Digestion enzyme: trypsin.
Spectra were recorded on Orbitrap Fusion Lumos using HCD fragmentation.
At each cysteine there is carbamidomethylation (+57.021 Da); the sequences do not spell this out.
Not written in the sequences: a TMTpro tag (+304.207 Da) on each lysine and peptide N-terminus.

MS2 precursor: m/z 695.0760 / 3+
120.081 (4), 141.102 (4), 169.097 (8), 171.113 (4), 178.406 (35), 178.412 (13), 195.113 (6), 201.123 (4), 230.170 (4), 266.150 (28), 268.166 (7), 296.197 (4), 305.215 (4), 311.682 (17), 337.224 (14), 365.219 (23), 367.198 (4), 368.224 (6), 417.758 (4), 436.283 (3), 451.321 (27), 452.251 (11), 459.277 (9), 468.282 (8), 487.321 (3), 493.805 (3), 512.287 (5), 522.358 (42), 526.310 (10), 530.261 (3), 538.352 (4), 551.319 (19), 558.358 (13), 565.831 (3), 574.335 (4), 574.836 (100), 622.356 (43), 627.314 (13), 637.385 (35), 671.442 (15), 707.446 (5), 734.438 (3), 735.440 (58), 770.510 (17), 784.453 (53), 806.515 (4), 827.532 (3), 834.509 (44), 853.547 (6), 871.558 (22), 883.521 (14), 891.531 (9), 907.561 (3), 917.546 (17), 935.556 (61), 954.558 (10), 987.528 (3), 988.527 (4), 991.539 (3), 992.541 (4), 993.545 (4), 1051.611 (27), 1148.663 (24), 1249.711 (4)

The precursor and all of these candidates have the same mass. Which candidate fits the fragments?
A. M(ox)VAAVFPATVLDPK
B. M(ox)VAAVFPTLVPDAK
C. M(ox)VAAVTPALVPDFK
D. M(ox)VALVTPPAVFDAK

It is D, M(ox)VALVTPPAVFDAK. Ion matches (b and y): 4 for A, 7 for B, 4 for C and 17 for D.

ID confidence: confident, 99%
Interpreted peaks: 120.08 is imm. F; 141.10 is PA-CO internal; 169.10 is PA internal; 171.11 is VA internal; 195.11 is PP internal; 201.12 is VT internal; 266.15 is PPA internal; 268.17 is PAV internal; 305.22 is whole tag; 365.22 is PPAV internal; 367.20 is TPPA internal; 451.32 is y1; 452.25 is b1; 487.32 is b2-CH4SO; 512.29 is PPAVF internal; 522.36 is y2; 526.31 is y7^2+; 530.26 is PAVFD internal; 551.32 is b2; 558.36 is b3-CH4SO; 565.83 is y8-H2O^2+; 574.84 is y8^2+; 622.36 is b3; 627.31 is PPAVFD internal; 637.39 is y3; 671.44 is b4-CH4SO; 707.45 is a4; 735.44 is b4; 770.51 is b5-CH4SO; 784.45 is y4; 806.52 is a5; 834.51 is b5; 871.56 is b6-CH4SO; 883.52 is y5; 907.56 is a6; 917.55 is b6-H2O; 935.56 is b6; 954.56 is y6; 1051.61 is y7; 1148.66 is y8; 1249.71 is y9